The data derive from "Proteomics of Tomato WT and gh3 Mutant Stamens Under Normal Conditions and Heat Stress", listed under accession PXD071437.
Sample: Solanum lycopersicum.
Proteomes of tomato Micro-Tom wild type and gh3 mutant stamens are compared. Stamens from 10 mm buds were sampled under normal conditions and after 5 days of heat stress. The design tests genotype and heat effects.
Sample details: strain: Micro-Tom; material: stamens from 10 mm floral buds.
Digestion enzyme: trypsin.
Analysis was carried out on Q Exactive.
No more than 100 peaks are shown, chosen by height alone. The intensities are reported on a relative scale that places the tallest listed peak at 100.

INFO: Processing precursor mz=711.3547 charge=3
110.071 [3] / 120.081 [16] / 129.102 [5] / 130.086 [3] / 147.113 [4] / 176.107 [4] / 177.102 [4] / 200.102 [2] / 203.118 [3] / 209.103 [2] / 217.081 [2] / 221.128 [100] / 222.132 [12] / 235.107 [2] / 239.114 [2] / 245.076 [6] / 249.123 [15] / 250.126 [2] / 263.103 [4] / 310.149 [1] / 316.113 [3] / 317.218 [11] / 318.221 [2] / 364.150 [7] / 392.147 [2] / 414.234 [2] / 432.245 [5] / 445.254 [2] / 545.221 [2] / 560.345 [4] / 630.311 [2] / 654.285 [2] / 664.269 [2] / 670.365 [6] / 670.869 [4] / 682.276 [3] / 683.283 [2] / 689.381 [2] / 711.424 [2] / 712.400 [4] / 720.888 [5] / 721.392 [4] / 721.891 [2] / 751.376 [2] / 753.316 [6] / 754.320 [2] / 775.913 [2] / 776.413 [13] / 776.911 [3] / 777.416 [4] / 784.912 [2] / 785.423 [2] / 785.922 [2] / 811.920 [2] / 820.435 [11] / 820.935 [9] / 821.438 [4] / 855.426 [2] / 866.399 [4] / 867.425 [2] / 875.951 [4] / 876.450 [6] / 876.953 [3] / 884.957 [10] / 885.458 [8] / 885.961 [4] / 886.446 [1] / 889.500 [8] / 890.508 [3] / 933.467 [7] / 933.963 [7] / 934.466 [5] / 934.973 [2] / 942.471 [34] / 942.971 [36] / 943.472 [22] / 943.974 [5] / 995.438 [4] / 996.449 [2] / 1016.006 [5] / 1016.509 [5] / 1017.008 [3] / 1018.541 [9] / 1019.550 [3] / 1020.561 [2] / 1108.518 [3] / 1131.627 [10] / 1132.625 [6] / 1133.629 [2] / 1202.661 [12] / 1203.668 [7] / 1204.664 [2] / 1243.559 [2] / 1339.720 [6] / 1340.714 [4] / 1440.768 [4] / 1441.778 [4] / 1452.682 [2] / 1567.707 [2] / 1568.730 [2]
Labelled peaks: 221.128: a2, 942.971: y17²⁺ 13C, 942.471: y17²⁺, 943.472: y17²⁺ 13C2, 120.081: imm F, 249.123: b2, 776.413: y7, 1202.661: y11, 222.132: a2 13C, 820.435: y15²⁺, 317.218: y3, 1131.627: y10, 884.957: y16²⁺, 820.935: y15²⁺ 13C, 1018.541: y9, 889.500: y8, 885.458: y16²⁺ 13C, 364.150: b3, 1203.668: y11 13C, 933.963: y17-H2O²⁺ 13C, 933.467: y17-H2O²⁺, 245.076: internal-DE, 1132.625: y10 13C, 670.365: y12²⁺, 876.450: y16-NH3²⁺, 1339.720: y12, 432.245: y4, 1016.006: y18²⁺, 1016.509: y18²⁺ 13C, 720.888: y13²⁺, 943.974: y17²⁺ 13C3, 934.466: y17-H2O²⁺ 13C2, 129.102: y1-H2O, 147.113: y1, 821.438: y15²⁺ 13C2, 721.392: y13²⁺ 13C, 1340.714: y12 13C, 263.103: internal-FD, 885.961: y16²⁺ 13C2, 1440.768: y13, 875.951: y16-H2O²⁺, 560.345: y5, 670.869: y12²⁺ 13C, 777.416: y7 13C, 1441.778: y13 13C, 1019.550: y9 13C, 890.508: y8 13C, 316.113: internal-DEA, 110.071: imm H, 876.953: y16-NH3²⁺ 13C, 1017.008: y18²⁺ 13C2, 130.086: y1-NH3, 784.912: y14²⁺, 689.381: y6, 934.973: y17-H2O²⁺ 13C3, 414.234: y4-H2O, 1204.664: y11 13C2, 239.114: internal-TH, 235.107: internal-FD-CO, 1133.629: y10 13C2, 217.081: internal-SE, 200.102: internal-AQ, 775.913: y14-H2O²⁺, 811.920: y15-NH3²⁺, 392.147: internal-FDE, 250.126: b2 13C, 318.221: y3 13C, 1243.559: b11, 445.254: y8²⁺, 209.103: internal-HA, 1020.561: y9 13C2, 721.891: y13²⁺ 13C2, 310.149: internal-THA
Peptide: TFDEAQTHALELSEKDGLK
ID confidence: 99%
Chemical formula: C92H146N24O34; Calculated monoisotopic mass: 2131.0433 Da; Error: -0.5 ppm; Share of listed intensity explained: 89%; Bonds covered: 17 of 18; Taxon: Solanum lycopersicum; Observed mass: 2131.042 Da; Residues whose order the peaks leave open: G17-L18